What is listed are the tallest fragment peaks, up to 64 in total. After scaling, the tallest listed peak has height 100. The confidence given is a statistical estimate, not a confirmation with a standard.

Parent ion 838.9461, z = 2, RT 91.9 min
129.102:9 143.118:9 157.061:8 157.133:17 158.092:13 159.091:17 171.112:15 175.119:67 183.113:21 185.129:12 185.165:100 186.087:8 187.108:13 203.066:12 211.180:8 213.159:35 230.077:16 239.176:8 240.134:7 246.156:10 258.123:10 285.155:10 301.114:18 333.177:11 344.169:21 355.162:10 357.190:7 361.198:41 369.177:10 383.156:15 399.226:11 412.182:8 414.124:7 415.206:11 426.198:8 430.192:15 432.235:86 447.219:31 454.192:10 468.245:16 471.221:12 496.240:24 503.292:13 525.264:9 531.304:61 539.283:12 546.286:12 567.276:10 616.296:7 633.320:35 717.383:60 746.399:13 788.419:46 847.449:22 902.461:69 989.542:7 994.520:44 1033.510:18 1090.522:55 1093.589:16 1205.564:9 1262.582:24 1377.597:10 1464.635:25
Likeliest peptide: IGLDNAVFTISVNGEK
Certainty: very high, 99%
Elemental formula: C74H121N19O25 | Monoisotopic mass: 1675.8781 Da | Precursor mass error: -0.3 ppm | Explained intensity: 23% | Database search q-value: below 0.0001 | From protein: Acetate kinase (ackA, A0A0B6ANN3) | Residues: 35-50 | Order taken from the database: I1-G2, L3-D4, N5-A6, G14-K16
Matched peaks: 994.52 -> y9, 633.32 -> y6, 447.22 -> y4, 496.24 -> b5-17, 847.45 -> y8, 301.11 -> DNA internal, 1093.59 -> y10, 171.11 -> b2, 430.19 -> y4-17, 746.40 -> y7, 546.29 -> y5, 333.18 -> y3, 399.23 -> b4, 285.16 -> NAV internal, 567.28 -> b6-17, 129.10 -> y1-18, 143.12 -> a2, 616.30 -> y6-17

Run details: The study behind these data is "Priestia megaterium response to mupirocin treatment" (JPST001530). Sample: Priestia megaterium NBRC 15308 = ATCC 14581. Sample details: strain: NBRC 15308 (ATCC 14581). Proteins were cut into peptides with trypsin. The instrument in this experiment was Q Exactive.